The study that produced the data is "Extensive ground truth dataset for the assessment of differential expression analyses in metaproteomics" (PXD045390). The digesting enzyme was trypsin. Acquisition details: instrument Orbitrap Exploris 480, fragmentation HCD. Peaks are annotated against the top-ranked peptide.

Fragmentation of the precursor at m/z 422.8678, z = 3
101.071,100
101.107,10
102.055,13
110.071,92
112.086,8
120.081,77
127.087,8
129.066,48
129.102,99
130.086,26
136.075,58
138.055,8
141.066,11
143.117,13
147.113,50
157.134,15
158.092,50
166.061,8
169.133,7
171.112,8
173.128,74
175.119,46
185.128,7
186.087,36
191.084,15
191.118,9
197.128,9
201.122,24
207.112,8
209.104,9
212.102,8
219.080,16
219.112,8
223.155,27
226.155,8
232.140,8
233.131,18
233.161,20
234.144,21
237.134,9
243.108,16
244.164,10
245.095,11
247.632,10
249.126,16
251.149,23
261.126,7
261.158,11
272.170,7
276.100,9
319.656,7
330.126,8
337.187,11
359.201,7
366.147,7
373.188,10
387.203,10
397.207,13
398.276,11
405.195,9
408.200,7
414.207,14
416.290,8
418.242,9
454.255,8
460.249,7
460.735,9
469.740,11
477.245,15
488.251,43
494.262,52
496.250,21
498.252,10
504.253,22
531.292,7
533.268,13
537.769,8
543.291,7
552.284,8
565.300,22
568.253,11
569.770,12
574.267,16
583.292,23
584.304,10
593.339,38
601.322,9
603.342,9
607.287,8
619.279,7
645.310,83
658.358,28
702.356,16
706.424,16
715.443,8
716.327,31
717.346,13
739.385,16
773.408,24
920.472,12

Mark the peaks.
y1 147.11
y2 234.14
y3 397.21
y4 494.26
y4++ 247.63
y5 565.30
y6 702.36
y7++ 387.20
y8 920.47
y8++ 460.74
y9++ 496.25
y10++ 569.77
b2 129.07
b3 276.10
y1-H2O 129.10
y1-NH3 130.09
y10-CH4SO++ 537.77
b3-CH4SO 212.10
a2 101.07
internal M[Oxidation]AF 366.15
imm. K 101.11
imm. H 110.07
imm. F 120.08
imm. Y 136.08

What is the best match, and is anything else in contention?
{"GAM[Oxidation]AFAHAPYSK": "99%"}

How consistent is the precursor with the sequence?
Theoretical m/z 422.8694; mass error -3.7 ppm.

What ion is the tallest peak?
The peak at m/z 101.071 comes from a2, that is, the first 2 residues (GA), charge 1+, minus CO.